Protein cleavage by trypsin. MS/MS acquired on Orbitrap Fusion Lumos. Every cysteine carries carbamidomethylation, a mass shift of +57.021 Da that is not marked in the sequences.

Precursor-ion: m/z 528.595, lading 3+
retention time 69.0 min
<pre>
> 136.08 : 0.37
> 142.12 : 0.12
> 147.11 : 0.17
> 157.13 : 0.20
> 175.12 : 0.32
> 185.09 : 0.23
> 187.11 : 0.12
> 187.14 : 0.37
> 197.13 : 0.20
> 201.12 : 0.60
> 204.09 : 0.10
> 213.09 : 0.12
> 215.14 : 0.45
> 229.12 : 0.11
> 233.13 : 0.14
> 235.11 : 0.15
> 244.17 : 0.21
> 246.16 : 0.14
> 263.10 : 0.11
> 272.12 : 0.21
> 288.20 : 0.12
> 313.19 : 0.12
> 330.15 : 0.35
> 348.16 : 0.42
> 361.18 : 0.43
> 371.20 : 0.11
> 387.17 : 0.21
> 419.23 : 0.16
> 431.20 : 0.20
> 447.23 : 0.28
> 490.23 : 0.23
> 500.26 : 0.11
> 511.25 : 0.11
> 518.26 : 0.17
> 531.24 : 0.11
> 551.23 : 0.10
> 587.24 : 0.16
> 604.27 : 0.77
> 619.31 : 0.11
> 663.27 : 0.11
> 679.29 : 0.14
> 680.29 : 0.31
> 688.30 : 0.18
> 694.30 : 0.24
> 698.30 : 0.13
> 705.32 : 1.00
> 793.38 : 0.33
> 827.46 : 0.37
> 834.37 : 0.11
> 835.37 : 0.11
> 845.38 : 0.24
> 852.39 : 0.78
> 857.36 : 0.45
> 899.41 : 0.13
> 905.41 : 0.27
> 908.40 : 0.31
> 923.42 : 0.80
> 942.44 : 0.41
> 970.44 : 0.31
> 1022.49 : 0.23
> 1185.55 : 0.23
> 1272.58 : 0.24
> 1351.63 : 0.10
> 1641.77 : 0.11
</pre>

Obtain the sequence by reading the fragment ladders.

The precursor sits at m/z 528.595 with charge 3+, so the neutral mass is 1582.763 Da.

The y ions, taken from the C-terminus, build up from water plus a proton (19.018):
y1 175.12: +156.10 = R
y ion 361.18: +186.06 = possibly W, or A + D, or E + G (order not shown)
y ion 490.23: +129.05 = E
y ion 604.27: +114.04 = N
y ion 705.32: +101.05 = T
y ion 852.39: +147.07 = F
y ion 923.42: +71.03 = A
y ion 1022.49: +99.07 = V
y ion 1185.55: +163.06 = Y
y ion 1272.58: +87.03 = S
From the last y ion to the whole peptide (MH+): 311.19 = an unassigned stretch

What the steps support is {311.19}SYVAFTNE{186.06}R; they leave the rest open.

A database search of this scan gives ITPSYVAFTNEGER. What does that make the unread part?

ITP accounts for the 311.19 gap (calc. 311.185).
GE accounts for the 186.06 gap (calc. 186.064).
The whole peptide comes to 1582.763 Da, against 1582.763 measured.

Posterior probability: 99%
Peak assignments: 136.08 is immonium Y; 175.12 is y1; 185.09 is int. PS; 187.14 is a2; 197.13 is b2-H2O; 215.14 is b2; 330.15 is int. PSY-H2O; 348.16 is int. PSY; 361.18 is y3; 419.23 is int. VAFT; 447.23 is int. PSYV; 490.23 is y4; 518.26 is int. PSYVA; 587.24 is y5-NH3; 604.27 is y5; 688.30 is y6-NH3; 705.32 is y6; 834.37 is y7-H2O; 835.37 is y7-NH3; 852.39 is y7; 905.41 is y8-H2O; 923.42 is y8; 1022.49 is y9; 1185.55 is y10; 1272.58 is y11; 1351.63 is y12-H2O